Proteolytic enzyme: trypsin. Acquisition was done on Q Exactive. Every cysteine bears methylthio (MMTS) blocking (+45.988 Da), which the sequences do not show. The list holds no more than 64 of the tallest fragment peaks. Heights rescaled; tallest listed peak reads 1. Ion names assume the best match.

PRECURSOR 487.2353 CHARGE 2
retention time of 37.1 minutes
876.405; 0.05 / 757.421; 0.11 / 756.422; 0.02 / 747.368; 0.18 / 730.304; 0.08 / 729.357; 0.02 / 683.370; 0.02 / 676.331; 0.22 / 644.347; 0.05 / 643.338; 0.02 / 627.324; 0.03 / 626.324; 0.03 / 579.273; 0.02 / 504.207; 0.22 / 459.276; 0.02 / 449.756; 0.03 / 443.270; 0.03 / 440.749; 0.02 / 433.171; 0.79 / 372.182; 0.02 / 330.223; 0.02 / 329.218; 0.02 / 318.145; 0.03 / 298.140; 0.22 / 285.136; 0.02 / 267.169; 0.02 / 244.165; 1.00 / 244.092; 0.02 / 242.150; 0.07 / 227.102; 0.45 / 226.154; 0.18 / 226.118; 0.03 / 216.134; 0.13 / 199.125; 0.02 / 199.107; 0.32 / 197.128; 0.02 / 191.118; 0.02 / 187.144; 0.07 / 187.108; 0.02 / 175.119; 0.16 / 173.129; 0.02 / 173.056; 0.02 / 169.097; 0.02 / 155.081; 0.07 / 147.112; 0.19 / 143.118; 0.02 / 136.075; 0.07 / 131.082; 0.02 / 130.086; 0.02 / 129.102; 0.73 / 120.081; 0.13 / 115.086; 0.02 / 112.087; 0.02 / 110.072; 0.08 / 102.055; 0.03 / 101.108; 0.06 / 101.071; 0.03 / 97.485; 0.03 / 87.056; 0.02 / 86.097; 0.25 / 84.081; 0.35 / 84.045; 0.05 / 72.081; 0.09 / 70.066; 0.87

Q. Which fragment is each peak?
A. 147.112 y1, 244.165 y2, 579.273 y5, 676.331 y6, 747.368 y7, 876.405 y8, 227.102 b2, 298.140 b3, 730.304 b7, 129.102 y1-H2O, 130.086 y1-NH3, 226.154 y2-H2O, 729.357 y7-H2O, 199.107 a2, 155.081 internal PG, 169.097 internal AP, 226.118 internal APG, 318.145 internal PGY, 433.171 internal PGYD, 70.066 P immonium, 84.045 E-H2O immonium, 84.081 K-NH3 immonium, 101.108 K immonium, 102.055 E immonium, 136.075 Y immonium

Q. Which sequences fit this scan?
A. PEAPGYDPK, confident

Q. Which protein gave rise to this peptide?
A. Pleiotropic ABC efflux transporter of multiple drugs (PDR5, P33302), residues 86 to 94.